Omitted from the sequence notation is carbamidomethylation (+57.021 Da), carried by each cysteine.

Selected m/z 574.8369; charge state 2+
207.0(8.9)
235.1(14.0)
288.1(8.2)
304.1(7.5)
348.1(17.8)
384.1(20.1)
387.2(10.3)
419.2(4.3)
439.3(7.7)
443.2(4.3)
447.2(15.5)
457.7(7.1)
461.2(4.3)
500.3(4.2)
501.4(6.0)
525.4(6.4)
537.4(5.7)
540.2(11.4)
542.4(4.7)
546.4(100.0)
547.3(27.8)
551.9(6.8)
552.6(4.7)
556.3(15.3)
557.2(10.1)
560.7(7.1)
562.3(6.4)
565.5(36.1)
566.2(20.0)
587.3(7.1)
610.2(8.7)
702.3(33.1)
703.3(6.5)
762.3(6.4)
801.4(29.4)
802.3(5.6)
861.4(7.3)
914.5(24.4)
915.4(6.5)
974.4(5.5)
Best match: SFLVDSLVLR (confidence 99%)
PTMs: none
Chemical formula: C53H89N13O15
Precursor mass error: -0.7 ppm
Cleavages seen: 8 of 9
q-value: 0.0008
Annotated peaks:
207.0 a2
235.1 b2
288.1 y2
348.1 b3
387.2 y3
419.2 a4
447.2 b4
457.7 y8++
500.3 y4
562.3 b5
565.5 p-H2O++
587.3 y5
702.3 y6
703.3 y6 isotope
762.3 b7
801.4 y7
802.3 y7 isotope
861.4 b8
914.5 y8
915.4 y8 isotope
974.4 b9

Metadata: The peptide ions were fragmented by CID; the mass spectrometer was Orbitrap Fusion ETD. Expect fragment mass errors of up to 0.5 m/z. The sample consists of synthetic peptides.